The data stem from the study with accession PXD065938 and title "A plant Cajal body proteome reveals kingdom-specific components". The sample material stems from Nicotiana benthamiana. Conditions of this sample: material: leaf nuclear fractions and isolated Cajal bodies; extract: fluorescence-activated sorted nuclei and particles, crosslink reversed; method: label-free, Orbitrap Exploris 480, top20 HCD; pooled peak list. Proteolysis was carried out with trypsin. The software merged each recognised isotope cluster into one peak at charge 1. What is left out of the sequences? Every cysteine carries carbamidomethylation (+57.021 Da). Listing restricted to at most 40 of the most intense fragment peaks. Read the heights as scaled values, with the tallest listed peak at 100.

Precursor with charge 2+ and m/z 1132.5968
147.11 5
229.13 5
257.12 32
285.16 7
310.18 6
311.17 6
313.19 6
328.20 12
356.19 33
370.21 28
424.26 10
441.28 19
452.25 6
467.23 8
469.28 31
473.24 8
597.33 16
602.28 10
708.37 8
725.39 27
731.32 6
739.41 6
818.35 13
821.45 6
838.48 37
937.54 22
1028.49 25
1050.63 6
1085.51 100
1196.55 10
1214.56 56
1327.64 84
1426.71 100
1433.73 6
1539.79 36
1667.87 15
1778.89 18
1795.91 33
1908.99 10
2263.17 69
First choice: VGGAAIQQIVLEGPLSEEYYK, 0.99
Calculated mass: 2263.1736 Da
Mass error: +2.4 ppm
Share of listed intensity explained: 87%
Observed mass: 2263.179 Da
Order not shown by the fragments: V1-A4, P14-L15
Peak identities:
m/z 147.11: y1 +K
m/z 310.18: y2 +Y
m/z 473.24: y3 +Y
m/z 602.28: y4 +E
m/z 731.32: y5 +E
m/z 818.35: y6 +S
m/z 1028.49: y8 +PL
m/z 1085.51: y9 +G
m/z 1214.56: y10 +E
m/z 1327.64: y11 +L
m/z 1426.71: y12 +V
m/z 1539.79: y13 +I
m/z 1795.91: y15 +QQ
m/z 1908.99: y16 +I
m/z 285.16: b4
m/z 356.19: b5 +A
m/z 469.28: b6 +I
m/z 597.33: b7 +Q
m/z 725.39: b8 +Q
m/z 838.48: b9 +I
m/z 937.54: b10 +V
m/z 1050.63: b11 +L
m/z 1196.55: y10-18
m/z 1778.89: y15-17
m/z 708.37: b8-17
m/z 821.45: b9-17
m/z 328.20: a5
m/z 441.28: a6
m/z 229.13: internal-QQ-28
m/z 257.12: internal-QQ
m/z 313.19: internal-AIQ
m/z 370.21: internal-IQQ